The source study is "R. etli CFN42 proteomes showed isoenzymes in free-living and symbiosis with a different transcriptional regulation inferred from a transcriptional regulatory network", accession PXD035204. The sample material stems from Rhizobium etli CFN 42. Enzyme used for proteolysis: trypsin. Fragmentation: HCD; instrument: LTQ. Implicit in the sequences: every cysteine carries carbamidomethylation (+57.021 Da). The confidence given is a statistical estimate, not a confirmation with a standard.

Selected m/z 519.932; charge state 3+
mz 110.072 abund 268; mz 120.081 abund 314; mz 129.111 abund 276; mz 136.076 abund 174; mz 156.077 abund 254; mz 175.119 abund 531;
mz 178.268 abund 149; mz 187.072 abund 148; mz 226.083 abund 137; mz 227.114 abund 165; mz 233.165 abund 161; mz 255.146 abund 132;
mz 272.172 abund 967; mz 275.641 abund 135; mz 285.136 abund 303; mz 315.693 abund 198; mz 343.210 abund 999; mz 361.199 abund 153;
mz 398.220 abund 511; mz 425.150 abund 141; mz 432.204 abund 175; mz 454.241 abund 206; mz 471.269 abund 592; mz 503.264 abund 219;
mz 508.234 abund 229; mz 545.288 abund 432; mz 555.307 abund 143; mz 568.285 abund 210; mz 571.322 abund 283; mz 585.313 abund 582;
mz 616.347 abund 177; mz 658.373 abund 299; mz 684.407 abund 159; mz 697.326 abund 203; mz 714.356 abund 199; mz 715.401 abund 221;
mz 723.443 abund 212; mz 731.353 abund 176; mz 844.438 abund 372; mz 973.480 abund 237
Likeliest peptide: IFHFLGEENQAPR
Estimated probability: 99%
Mods: none; Formula: C71H104N20O20; Explained intensity: 70%; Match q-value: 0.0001; Precursor neutral mass: 1556.774 Da; Order not shown by the fragments: I1-H3
Explained peaks:
110.072 → immonium H
120.081 → immonium F
175.119 → y1
187.072 → internal GE
233.165 → a2
255.146 → y2-NH3
272.172 → y2
285.136 → internal FH
343.210 → y3
398.220 → b3
432.204 → internal FHF
454.241 → y4-NH3
471.269 → y4
545.288 → b4
568.285 → y5-NH3
585.313 → y5
658.373 → b5
697.326 → y6-NH3
714.356 → y6
715.401 → b6
844.438 → b7
973.480 → b8